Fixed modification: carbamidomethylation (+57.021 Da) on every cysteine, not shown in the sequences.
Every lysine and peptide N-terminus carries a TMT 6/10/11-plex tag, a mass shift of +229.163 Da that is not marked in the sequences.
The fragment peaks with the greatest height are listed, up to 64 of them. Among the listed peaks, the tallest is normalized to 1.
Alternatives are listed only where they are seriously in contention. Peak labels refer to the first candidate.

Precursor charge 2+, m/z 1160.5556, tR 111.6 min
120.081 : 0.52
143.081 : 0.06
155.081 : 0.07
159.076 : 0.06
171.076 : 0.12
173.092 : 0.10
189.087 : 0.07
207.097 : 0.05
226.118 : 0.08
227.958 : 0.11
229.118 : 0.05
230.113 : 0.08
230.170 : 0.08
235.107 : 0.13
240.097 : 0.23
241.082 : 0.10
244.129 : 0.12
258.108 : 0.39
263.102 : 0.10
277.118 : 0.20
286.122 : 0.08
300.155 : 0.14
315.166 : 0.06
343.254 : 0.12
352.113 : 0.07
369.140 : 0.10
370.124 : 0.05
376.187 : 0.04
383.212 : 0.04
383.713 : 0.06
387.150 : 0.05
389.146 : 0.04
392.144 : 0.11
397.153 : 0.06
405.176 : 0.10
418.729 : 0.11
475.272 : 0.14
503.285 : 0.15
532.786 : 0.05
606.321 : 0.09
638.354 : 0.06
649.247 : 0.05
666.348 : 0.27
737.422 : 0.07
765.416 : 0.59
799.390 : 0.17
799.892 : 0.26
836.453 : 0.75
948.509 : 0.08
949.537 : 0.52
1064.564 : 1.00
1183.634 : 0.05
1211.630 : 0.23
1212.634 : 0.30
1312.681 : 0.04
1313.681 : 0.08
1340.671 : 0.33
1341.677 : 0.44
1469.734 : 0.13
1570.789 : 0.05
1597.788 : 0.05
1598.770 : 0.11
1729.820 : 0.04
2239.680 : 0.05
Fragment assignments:
ion	m/z
y2	207.097
b1	343.254
b2	503.285
b3	666.348
b4	765.416
b5	836.453
b6	949.537
b7	1064.564
b8	1211.630
b9	1340.671
b11	1597.788
y2-H2O	189.087
a3	638.354
a4	737.422
a8	1183.634
a9	1312.681
int(AA)	143.081
int(AT-H2O)	155.081
int(AS)	159.076
int(AT)	173.092
int(ATA-H2O)	226.118
int(LD)	229.118
int(AAS)	230.113
int(DF-CO)	235.107
int(EQ-H2O)	240.097
int(ATA)	244.129
int(EQ)	258.108
int(DF)	263.102
int(FE)	277.118
int(ALD)	300.155
int(ATAA)	315.166
int(EQE-H2O)	369.140
int(LDF)	376.187
int(EQE)	387.150
int(QEM)	389.146
int(DFE)	392.144
int(FEQ)	405.176
imm. F	120.081
tag ion	230.170
b8 13C	1212.634
b9 13C	1341.677
Ranking:
- LCYVALDFEQEMATAAAST (prob. 0.98)
Chemical formula: C98[13C]4H159N22[15N]O34S2
Matched intensity: 79%
Backbone bonds with an ion: 11 of 18

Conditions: This sample is of Drosophila melanogaster origin. Recorded for this sample: material: embryos; time: 18-24 h after egg laying; extract: anti-HA immunoprecipitation; mixed conditions: BRWD3-HA IP and Oregon-R control IP, 3 replicates each. Digestion protease: trypsin. Spectra were recorded on Orbitrap Fusion using HCD fragmentation.